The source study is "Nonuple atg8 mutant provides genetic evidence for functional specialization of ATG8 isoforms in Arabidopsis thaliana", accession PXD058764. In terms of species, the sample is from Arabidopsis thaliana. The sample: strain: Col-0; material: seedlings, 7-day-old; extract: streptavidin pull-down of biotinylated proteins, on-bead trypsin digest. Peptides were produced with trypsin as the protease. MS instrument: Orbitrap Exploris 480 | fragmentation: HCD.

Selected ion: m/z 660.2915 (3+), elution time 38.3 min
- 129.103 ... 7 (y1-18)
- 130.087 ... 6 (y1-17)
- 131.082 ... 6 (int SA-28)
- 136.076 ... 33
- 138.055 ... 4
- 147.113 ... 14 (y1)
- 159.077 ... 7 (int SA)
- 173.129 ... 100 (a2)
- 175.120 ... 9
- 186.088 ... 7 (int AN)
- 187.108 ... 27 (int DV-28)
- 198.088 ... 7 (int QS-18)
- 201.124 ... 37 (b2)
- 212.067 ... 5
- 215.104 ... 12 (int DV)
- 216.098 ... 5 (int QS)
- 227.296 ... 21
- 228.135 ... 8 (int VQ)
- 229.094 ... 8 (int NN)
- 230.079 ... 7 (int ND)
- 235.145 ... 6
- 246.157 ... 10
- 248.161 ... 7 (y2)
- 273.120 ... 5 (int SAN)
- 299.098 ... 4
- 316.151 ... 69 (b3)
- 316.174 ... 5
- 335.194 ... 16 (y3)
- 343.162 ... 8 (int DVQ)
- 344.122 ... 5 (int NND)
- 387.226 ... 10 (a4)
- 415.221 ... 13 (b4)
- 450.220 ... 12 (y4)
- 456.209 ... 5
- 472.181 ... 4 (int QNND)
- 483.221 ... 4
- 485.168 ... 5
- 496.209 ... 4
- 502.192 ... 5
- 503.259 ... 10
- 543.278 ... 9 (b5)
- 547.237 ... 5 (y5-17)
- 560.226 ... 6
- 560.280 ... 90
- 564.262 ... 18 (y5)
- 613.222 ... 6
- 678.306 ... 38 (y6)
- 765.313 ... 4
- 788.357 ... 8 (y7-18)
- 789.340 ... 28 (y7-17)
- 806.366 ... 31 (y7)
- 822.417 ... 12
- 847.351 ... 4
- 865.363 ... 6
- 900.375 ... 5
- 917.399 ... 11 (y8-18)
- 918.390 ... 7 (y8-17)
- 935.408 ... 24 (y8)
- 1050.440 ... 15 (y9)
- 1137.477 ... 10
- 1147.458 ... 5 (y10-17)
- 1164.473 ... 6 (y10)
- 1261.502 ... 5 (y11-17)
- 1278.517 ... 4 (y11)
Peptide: SLDVQSANNDEQNNDSTK
Certainty: very high, 99%
Other contenders: none
Mods: none; Calculated monoisotopic mass: 1977.8512 Da; Mass error: +0.8 ppm; Protein's organism: Arabidopsis thaliana; Measured neutral mass: 1977.853 Da; Residues the ladder does not order: S1-L2, S6-A7